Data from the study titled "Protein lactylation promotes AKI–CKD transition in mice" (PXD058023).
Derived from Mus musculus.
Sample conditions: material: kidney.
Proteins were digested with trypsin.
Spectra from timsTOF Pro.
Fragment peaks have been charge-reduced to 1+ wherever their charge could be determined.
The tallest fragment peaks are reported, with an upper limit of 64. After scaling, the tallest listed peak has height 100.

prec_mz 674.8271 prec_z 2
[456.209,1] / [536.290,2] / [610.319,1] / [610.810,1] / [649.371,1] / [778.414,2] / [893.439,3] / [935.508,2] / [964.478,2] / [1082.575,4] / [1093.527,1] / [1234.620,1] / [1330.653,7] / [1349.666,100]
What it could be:
* GPTEADELM[Oxidation]K[hydroxyisobutyryl]R - 0.40
* anything else - 0.60
Measured neutral mass: 1347.640 Da
Ion assignments:
y6 893.439
y3 536.290
y7 964.478
y5 778.414
y8 1093.527
y4 649.371
b5 456.209